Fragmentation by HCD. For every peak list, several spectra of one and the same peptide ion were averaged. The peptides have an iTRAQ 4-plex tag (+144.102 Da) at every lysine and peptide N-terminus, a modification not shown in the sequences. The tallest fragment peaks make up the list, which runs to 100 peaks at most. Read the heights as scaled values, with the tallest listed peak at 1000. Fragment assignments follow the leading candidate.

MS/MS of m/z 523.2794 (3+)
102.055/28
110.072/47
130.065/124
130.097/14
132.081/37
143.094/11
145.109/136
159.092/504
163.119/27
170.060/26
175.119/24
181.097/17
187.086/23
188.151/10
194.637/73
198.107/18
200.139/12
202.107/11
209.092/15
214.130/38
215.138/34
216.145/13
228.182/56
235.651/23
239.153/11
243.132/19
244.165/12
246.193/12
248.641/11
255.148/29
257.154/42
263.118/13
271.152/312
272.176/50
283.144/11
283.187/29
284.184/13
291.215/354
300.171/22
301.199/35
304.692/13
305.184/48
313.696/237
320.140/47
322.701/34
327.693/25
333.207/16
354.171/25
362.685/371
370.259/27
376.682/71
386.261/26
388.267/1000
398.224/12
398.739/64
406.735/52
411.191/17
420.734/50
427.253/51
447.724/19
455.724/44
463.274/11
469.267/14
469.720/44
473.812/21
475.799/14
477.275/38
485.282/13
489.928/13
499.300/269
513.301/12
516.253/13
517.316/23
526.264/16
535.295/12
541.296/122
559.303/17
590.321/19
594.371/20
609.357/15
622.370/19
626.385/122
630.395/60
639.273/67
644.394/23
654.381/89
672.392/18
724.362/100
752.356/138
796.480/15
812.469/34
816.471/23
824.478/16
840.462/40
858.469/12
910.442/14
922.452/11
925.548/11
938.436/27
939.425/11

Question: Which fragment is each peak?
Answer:
291.215	y1
388.267	y2
194.637	y2(2+)
630.395	y4
816.471	y5
263.118	b3(2+)
639.273	b4
320.140	b4(2+)
752.356	b5
376.682	b5(2+)
938.436	b6
469.720	b6(2+)
526.264	b7(2+)
370.259	y2-H2O
499.300	y3-H2O
513.301	y7-H2O(2+)
427.253	b3-H3PO4
214.130	b3-H3PO4(2+)
541.296	b4-H3PO4
271.152	b4-H3PO4(2+)
654.381	b5-H3PO4
327.693	b5-H3PO4(2+)
840.462	b6-H3PO4
420.734	b6-H3PO4(2+)
477.275	b7-H3PO4(2+)
590.321	b9-H3PO4(2+)
724.362	a5
910.442	a6
215.138	internal-LE-CO
243.132	internal-LE
272.176	internal-IW-CO
300.171	internal-IW
102.055	imm(E)
159.092	imm(W)
145.109	intact tag
216.145	internal-LE-CO isotope
939.425	b6 isotope

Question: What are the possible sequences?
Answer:
#1 RGS(+79.97)NIWLEPK 99%

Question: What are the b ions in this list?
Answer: b3, b4, b5, b6 and b7.

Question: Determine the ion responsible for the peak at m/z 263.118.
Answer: m/z 263.118 is labelled b3(2+), which refers to the first 3 residues (RGS), charge 2+.